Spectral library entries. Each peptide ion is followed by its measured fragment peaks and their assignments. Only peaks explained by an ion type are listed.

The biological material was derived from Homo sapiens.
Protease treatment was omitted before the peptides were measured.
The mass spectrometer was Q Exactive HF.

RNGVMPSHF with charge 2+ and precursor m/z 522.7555
110.072 (1304) "Imm-H"
120.081 (117) "Imm-F"
303.146 (866) "y_2+"
390.179 (115) "y_3+"
427.242 (206) "b_4+"
487.231 (402) "y_4+"
530.288 (318) "a_5+"
558.284 (1376) "b_5+"
618.271 (108) "y_5+"
714.375 (604) "a_7+"
724.359 (891) "b_7-H2O+"
742.369 (3201) "b_7+"
851.432 (1614) "a_8+"
861.416 (748) "b_8-H2O+"
879.428 (1588) "b_8+"
1044.507 (10000) "p+"
Conf.: 99%